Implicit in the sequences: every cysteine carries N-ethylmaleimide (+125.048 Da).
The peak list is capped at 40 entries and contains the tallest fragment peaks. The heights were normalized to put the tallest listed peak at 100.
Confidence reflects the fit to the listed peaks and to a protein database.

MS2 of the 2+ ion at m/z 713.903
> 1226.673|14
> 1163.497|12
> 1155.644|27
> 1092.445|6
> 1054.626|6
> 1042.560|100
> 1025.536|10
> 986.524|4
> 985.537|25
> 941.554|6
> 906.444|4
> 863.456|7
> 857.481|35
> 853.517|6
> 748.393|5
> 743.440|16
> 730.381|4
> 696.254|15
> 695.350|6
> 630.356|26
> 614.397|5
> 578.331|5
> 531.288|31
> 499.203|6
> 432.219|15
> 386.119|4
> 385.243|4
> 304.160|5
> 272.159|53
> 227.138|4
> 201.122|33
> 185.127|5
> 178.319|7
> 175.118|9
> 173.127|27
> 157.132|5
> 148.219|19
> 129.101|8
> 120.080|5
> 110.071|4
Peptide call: SLALGQNLVVQER [high, 99%]
Mods: none; Calculated monoisotopic mass: 1425.7940 Da; Intensity explained: 75%; Backbone bonds with an ion: 11 of 12; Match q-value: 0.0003
Peak labels: 1042.560 is y9 | 272.159 is b3 | 857.481 is y7 | 201.122 is b2 | 531.288 is y4 | 173.127 is a2 | 1155.644 is y10 | 630.356 is y5 | 985.537 is y8 | 743.440 is y6 | 432.219 is y3 | 1226.673 is y11 | 1025.536 is y9-NH3 | 175.118 is y1 | 185.127 is internal LA | 304.160 is y2 | 157.132 is internal LA-CO | 578.331 is y10 2+ | 385.243 is b4

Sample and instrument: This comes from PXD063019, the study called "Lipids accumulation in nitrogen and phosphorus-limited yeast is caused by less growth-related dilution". Species in the dataset: Yarrowia lipolytica and Rhodotorula toruloides. Sample conditions: strain: IFO0880; material: cells; method: label-free data-dependent acquisition, Orbitrap Fusion Lumos. For digestion, trypsin was used. Peptides were fragmented with HCD.